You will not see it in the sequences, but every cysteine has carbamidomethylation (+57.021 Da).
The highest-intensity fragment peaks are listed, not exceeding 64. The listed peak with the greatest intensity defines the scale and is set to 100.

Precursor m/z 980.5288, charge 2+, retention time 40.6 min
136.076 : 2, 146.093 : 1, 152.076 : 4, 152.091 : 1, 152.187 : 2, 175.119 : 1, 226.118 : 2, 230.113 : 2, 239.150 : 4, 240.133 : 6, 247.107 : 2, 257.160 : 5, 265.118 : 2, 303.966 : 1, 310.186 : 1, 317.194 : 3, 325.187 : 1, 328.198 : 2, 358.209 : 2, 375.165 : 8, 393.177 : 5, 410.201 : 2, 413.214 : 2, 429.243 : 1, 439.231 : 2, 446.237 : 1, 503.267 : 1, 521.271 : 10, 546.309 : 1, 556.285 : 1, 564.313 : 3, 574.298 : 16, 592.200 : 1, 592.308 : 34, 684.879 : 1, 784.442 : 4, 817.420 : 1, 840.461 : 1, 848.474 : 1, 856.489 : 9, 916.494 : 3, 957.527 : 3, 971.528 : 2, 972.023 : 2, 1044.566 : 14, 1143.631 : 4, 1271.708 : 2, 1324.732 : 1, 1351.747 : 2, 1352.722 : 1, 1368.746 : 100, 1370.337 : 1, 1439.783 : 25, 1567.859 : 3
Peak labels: y1 +R 175.119, y3 +AA 317.194, y4 +E 446.237, y8 856.489, y9 +T 957.527, y10 +S 1044.566, y11 +V 1143.631, y13 +PQ 1368.746, y13++ 684.879, y14 +A 1439.783, y15++ +K 784.442, y16++ +Q 848.474, b2 +YT 265.118, b3 +Q 393.177, b4 +K 521.271, b5 +A 592.308, b7 +PQ 817.420, b8 +V 916.494, b2-H2O 247.107, b3-H2O 375.165, b4-H2O 503.267, b5-H2O 574.298, a5 564.313, p-H2O++ 971.528, p-NH3++ 972.023, internal PQ 226.118, internal TQ 230.113, internal QK 257.160, internal PQV 325.187, internal QKA 328.198, internal TQK 358.209, internal TQKA 429.243, Imm-Y 136.076
Best candidate: YTQKAPQVSTPTLVEAAR - firm, 99%
Modified residues: none | Molecular formula: C86H142N24O28 | Monoisotopic mass: 1959.0425 Da | Explained intensity: 86% | Backbone bonds with an ion: 11 of 17 | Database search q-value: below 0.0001 | Protein's organism: Mus musculus | Precursor neutral mass: 1959.043 Da

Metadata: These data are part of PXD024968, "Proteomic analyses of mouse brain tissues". The specimen is from Mus musculus. Proteins were digested with trypsin. MS2 spectra: HCD, acquired on Q Exactive HF.